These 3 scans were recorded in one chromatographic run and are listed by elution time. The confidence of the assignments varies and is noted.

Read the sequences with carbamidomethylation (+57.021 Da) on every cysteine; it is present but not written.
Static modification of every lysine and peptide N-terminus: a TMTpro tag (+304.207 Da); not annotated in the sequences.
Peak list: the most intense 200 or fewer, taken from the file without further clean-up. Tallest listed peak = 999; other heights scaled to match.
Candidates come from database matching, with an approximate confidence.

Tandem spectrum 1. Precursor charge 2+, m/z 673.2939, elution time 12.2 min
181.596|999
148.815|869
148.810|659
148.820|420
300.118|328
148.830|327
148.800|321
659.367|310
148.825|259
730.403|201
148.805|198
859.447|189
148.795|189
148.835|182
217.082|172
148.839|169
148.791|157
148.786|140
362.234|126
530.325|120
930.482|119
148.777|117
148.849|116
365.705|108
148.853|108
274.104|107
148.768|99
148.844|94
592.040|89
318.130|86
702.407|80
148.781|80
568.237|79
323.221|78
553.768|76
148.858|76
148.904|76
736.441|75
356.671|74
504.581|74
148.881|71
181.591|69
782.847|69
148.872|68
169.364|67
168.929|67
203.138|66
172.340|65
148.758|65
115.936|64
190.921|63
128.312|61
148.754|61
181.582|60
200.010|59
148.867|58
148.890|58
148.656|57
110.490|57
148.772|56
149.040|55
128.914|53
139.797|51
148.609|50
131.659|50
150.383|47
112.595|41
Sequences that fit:
* GPAEAEATT[Phospho]D [0.70]
* GPAEAEAT[Phospho]TD [0.20]
Too few site-determining ions to place the modification firmly.
Protein's organism: Mus musculus
Peak labels (first sequence): 217.082 y2-H3PO4, 318.130 y3-H3PO4, 362.234 b1, 530.325 b3, 659.367 b4, 702.407 a5, 730.403 b5, 859.447 b6, 930.482 b7

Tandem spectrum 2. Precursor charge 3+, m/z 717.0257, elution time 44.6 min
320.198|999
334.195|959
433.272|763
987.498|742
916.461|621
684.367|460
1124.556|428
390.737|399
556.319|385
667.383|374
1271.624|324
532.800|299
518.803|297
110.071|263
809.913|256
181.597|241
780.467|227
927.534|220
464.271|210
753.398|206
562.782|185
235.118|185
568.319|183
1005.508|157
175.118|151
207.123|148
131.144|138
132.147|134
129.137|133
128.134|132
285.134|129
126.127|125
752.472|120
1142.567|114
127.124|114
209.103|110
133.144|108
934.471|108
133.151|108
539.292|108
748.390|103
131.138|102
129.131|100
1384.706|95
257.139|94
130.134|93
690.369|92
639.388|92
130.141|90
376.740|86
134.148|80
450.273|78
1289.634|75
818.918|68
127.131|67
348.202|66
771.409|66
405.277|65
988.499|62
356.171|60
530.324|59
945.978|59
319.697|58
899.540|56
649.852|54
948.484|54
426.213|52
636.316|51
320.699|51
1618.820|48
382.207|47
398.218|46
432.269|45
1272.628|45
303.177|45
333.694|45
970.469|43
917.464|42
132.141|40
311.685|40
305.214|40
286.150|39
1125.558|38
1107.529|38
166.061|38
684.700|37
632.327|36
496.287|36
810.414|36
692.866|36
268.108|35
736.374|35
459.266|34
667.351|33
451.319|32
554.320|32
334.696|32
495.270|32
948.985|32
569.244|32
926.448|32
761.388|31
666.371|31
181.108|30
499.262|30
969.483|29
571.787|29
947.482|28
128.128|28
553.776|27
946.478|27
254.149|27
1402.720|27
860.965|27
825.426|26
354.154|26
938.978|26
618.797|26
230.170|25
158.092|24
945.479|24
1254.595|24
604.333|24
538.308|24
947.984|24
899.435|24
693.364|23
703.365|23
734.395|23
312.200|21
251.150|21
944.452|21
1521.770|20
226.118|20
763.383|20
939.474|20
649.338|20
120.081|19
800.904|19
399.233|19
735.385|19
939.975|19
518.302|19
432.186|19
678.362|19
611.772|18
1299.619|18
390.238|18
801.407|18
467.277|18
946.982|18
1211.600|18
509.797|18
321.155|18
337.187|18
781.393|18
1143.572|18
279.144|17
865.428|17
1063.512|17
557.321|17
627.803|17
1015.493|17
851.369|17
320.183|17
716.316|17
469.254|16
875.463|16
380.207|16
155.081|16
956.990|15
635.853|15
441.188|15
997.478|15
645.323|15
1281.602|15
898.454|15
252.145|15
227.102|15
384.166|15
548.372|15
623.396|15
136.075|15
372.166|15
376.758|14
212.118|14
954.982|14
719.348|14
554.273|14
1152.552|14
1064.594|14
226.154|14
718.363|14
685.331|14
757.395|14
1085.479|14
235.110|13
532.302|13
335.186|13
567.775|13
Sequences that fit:
* QPHLFHAYS[Phospho]QPGVQR [0.99]
PTMs: phosphorylation on S9; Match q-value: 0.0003; Protein's organism: Mus musculus
Peak labels: 110.071 imm(H), 120.081 imm(F), 126.127 reporter, 127.124 reporter, 127.131 reporter, 128.128 reporter, 128.134 reporter, 129.131 reporter, 129.137 reporter, 130.134 reporter, 130.141 reporter, 131.138 reporter, 131.144 reporter, 132.141 reporter, 132.147 reporter, 133.144 reporter, 133.151 reporter, 134.148 reporter, 136.075 imm(Y), 155.081 internal PG, 158.092 y1-NH3, 175.118 y1, 181.108 internal HA-CO, 207.123 internal PH-CO, 209.103 internal HA, 226.118 internal QP, 235.118 internal PH, 251.150 internal HL, 254.149 internal PGV, 257.139 internal FH-CO, 285.134 internal FH, 286.150 y2-NH3, 303.177 y2, 305.214 tag ion, 334.195 b3^2, 334.696 b3^2 isotope, 348.202 internal PHL, 356.171 internal FHA, 372.166 internal HAY, 382.207 internal QPGV, 390.737 b4^2, 398.218 internal HLF, 405.277 a1, 433.272 b1, 459.266 y4, 464.271 b5^2, 469.254 internal LFHA, 495.270 internal PHLF, 530.324 b2, 532.800 b6^2, 539.292 y5-NH3, 556.319 y5, 557.321 y5 isotope, 562.782 y10-H3PO4^2, 568.319 b7^2, 611.772 y10^2, 632.327 internal PHLFH, 636.316 y11-H3PO4^2, 639.388 a3, 649.852 b8^2, 667.351 y6-NH3, 667.383 b3, 703.365 internal PHLFHA, 748.390 b10-H3PO4^2, 752.472 a4, 753.398 y7-H3PO4, 761.388 y13-H3PO4^2, 780.467 b4, 809.913 y14-H3PO4^2, 810.414 y14-H3PO4^2 isotope, 825.426 b12-H3PO4^2, 851.369 y7, 899.540 a5, 916.461 y8-H3PO4, 917.464 y8-H3PO4 isotope, 927.534 b5, 987.498 y9-H3PO4, 988.499 y9-H3PO4 isotope, 1064.594 b6, 1085.479 y9, 1124.556 y10-H3PO4, 1125.558 y10-H3PO4 isotope, 1271.624 y11-H3PO4, 1272.628 y11-H3PO4 isotope, 1384.706 y12-H3PO4, 1521.770 y13-H3PO4, 1618.820 y14-H3PO4

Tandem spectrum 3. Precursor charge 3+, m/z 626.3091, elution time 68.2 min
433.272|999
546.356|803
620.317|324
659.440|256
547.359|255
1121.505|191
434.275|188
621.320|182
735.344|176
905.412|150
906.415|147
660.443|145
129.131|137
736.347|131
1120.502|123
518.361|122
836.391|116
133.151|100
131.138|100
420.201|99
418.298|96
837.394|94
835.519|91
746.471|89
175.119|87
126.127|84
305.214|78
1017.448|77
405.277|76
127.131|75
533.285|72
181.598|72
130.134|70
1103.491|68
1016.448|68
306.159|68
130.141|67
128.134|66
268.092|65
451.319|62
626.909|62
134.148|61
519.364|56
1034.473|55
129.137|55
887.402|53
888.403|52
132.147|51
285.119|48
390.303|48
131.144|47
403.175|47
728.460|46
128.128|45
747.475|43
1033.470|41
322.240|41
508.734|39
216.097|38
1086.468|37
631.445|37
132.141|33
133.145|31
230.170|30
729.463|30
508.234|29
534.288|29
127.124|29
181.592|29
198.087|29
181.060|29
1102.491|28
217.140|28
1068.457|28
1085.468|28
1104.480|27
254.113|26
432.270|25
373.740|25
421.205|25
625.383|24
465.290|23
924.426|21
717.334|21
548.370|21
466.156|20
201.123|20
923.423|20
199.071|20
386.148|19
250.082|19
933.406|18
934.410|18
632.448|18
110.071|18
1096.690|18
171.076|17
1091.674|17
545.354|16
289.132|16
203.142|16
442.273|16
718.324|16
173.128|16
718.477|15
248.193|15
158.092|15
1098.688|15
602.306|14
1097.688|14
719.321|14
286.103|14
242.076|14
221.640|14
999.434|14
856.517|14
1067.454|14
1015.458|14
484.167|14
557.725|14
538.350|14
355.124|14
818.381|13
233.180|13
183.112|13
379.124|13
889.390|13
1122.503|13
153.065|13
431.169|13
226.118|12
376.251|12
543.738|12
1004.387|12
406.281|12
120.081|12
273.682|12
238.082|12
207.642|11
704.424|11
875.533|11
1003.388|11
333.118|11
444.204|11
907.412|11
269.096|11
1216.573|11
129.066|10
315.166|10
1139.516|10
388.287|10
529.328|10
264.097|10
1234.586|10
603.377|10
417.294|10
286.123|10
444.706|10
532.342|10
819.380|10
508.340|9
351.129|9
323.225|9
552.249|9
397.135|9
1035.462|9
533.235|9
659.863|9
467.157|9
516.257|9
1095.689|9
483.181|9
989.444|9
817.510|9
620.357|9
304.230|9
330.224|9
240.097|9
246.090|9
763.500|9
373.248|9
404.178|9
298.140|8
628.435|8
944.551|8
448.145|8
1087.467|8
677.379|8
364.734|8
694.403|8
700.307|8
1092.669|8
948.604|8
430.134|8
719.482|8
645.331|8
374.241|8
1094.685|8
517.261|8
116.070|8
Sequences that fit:
* QILSQS[Phospho]TDSLNMR [0.90]
PTMs: phosphorylation on S6; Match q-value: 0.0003; Protein's organism: Mus musculus
Peak labels: 126.127 reporter, 127.124 reporter, 127.131 reporter, 128.128 reporter, 128.134 reporter, 129.131 reporter, 129.137 reporter, 130.134 reporter, 130.141 reporter, 131.138 reporter, 131.144 reporter, 132.141 reporter, 132.147 reporter, 133.145 reporter, 133.151 reporter, 134.148 reporter, 158.092 y1-NH3, 173.128 internal LS-CO, 175.119 y1, 183.112 internal LS-H2O, 198.087 internal SQ-H2O, 201.123 internal LS, 216.097 internal SQ, 246.090 internal NM, 289.132 y2-NH3, 305.214 tag ion, 306.159 y2, 315.166 internal SLN, 403.175 y3-NH3, 404.178 y3-NH3 isotope, 405.277 a1, 406.281 a1 isotope, 420.201 y3, 421.205 y3 isotope, 433.272 b1, 434.275 b1 isotope, 516.257 y4-NH3, 518.361 a2, 519.364 a2 isotope, 529.328 b2-NH3, 533.285 y4, 534.288 y4 isotope, 546.356 b2, 547.359 b2 isotope, 602.306 y5-H2O, 620.317 y5, 621.320 y5 isotope, 631.445 a3, 632.448 a3 isotope, 659.440 b3, 660.443 b3 isotope, 717.334 y6-H2O, 718.324 y6-NH3, 718.477 a4, 719.321 y6-NH3 isotope, 719.482 a4 isotope, 728.460 b4-H2O, 729.463 b4-H2O isotope, 735.344 y6, 736.347 y6 isotope, 746.471 b4, 747.475 b4 isotope, 818.381 y7-H2O, 819.380 y7-H2O isotope, 836.391 y7, 837.394 y7 isotope, 856.517 b5-H2O, 905.412 y8-H3PO4, 906.415 y8-H3PO4 isotope, 907.412 y8-H3PO4 2nd isotope, 1003.388 y8, 1004.387 y8 isotope, 1033.470 y9-H3PO4, 1120.502 y10-H3PO4

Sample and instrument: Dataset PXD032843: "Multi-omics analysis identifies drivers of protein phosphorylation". The biological source of the sample is Mus musculus. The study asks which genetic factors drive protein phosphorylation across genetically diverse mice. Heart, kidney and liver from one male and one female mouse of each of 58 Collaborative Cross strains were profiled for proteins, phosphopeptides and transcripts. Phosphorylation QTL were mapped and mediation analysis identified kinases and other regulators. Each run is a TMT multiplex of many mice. Sample details: strain: Collaborative Cross strains (mixed in multiplex); material: heart; treatment: fasted 6 hours; extract: Fe-NTA phosphopeptide enrichment; multiplexed samples: male and female mice of 58 Collaborative Cross strains plus pooled reference. Cleaved with trypsin. Frag. method: HCD.